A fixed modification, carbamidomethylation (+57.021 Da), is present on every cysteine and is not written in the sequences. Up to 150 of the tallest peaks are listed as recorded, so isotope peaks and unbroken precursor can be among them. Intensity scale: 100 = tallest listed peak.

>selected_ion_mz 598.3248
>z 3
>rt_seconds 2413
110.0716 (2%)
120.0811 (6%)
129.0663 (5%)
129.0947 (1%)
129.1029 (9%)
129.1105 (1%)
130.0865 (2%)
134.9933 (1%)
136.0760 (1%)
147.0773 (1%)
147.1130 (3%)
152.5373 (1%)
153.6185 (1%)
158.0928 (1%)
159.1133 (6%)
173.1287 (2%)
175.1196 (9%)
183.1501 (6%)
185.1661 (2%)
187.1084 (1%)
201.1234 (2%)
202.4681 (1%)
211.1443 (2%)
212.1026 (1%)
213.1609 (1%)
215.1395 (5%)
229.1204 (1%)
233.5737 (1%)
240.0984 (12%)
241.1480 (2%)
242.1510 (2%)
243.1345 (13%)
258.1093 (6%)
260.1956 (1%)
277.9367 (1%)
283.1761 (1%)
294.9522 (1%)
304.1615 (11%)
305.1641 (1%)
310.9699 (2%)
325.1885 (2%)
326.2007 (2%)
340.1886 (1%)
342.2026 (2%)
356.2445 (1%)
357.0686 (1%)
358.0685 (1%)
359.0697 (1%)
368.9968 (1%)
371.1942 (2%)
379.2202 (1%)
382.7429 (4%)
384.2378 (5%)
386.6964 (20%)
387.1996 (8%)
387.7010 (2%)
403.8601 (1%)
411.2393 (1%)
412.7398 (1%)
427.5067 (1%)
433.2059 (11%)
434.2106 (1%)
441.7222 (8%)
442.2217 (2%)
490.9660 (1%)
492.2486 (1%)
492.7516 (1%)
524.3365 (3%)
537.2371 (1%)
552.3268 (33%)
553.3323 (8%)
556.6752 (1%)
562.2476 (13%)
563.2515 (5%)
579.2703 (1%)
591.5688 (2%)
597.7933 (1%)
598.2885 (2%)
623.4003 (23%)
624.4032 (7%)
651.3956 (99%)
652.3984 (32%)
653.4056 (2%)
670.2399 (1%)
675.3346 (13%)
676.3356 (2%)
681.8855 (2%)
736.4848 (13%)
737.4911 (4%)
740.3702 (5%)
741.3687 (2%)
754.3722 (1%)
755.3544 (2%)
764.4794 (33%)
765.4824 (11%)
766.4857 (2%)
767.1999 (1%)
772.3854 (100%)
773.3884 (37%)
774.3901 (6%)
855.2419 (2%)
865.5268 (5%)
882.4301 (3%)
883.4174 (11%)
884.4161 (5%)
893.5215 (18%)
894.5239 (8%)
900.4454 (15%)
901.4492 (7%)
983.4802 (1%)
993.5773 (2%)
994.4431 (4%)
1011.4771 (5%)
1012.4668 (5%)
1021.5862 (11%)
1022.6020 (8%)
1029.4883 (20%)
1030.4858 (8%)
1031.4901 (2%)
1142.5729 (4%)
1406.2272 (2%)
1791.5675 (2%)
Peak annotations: 175.1196 y1, 304.1615 y2, 433.2059 y3, 562.2476 y4, 675.3346 y5, 772.3854 y6, 386.6964 y6^2+, 900.4454 y7, 1029.4883 y8, 1142.5729 y9, 384.2378 b3, 241.1480 b4^2+, 552.3268 b5, 651.3956 b6, 326.2007 b6^2+, 764.4794 b7, 382.7429 b7^2+, 893.5215 b8, 1021.5862 b9, 158.0928 y1-17, 754.3722 y6-18, 755.3544 y6-17, 882.4301 y7-18, 883.4174 y7-17, 441.7222 y7-18^2+, 1011.4771 y8-18, 1012.4668 y8-17, 356.2445 a3, 623.4003 a6, 736.4848 a7, 865.5268 a8, 183.1501 internal-IP-28, 185.1661 internal-VI-28, 211.1443 internal-IP, 213.1609 internal-VI, 215.1395 internal-IE-28, 240.0984 internal-EQ-18, 243.1345 internal-IE, 258.1093 internal-EQ, 325.1885 internal-NIP, 340.1886 internal-PLE, 342.2026 internal-VIE, 371.1942 internal-IEQ, 305.1641 y2 isotope, 387.1996 y6^2+ isotope, 387.7010 y6^2+ 2nd isotope, 434.2106 y3 isotope, 442.2217 y7-18^2+ isotope, 553.3323 b5 isotope, 563.2515 y4 isotope, 624.4032 a6 isotope, 652.3984 b6 isotope, 653.4056 b6 2nd isotope, 676.3356 y5 isotope, 737.4911 a7 isotope, 765.4824 b7 isotope, 766.4857 b7 2nd isotope, 773.3884 y6 isotope, 774.3901 y6 2nd isotope, 884.4161 y7-17 isotope, 894.5239 b8 isotope, 901.4492 y7 isotope, 1030.4858 y8 isotope, 1031.4901 y8 2nd isotope
Matches:
1. RNIPAVIEQPLEEER (99%)
Calculated monoisotopic mass: 1791.9479 Da
Precursor mass error: +2.6 ppm
Bond coverage: 12 of 14
Species: Homo sapiens
Observed mass: 1791.953 Da

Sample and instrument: Derived from Homo sapiens. The spectra were recorded with HCD fragmentation.